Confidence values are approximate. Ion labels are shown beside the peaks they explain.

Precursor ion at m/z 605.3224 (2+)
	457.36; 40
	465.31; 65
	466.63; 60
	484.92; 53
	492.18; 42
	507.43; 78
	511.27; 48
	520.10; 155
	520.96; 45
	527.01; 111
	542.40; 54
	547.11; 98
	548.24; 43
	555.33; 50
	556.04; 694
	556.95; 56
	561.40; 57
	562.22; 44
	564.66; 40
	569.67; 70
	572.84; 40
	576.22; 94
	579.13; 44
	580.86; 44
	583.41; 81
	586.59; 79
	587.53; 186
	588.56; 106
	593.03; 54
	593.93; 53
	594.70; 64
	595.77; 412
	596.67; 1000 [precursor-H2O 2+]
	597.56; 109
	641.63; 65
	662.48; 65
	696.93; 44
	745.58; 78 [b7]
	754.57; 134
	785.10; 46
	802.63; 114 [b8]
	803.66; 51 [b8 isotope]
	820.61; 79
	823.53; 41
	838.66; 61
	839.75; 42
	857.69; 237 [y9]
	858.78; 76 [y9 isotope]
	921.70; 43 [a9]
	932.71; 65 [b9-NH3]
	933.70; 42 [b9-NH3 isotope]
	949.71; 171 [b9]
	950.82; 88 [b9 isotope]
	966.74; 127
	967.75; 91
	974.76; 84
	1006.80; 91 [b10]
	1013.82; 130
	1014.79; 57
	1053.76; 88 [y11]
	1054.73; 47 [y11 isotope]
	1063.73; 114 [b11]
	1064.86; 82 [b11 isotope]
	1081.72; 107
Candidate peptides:
1. RPVGTSFGFGGK (confidence 0.99)
Calculated mass: 1208.6302 Da; Precursor neutral mass: 1208.630 Da; Order not fixed by the main ion series: P2-V3, G4-F7

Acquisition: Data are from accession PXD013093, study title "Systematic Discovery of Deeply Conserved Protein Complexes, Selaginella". The biological source of the sample is Selaginella moellendorffii. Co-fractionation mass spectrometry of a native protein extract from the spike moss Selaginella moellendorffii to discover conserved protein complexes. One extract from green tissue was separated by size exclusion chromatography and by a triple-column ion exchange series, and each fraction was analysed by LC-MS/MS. Recorded for this sample: run type: fraction series; material: green tissue; extract: native protein extract, size exclusion chromatography; fraction: SEC fraction 05. Cleavage enzyme: trypsin. The data come from Orbitrap Fusion Lumos. Fragment tolerance: 0.5 m/z.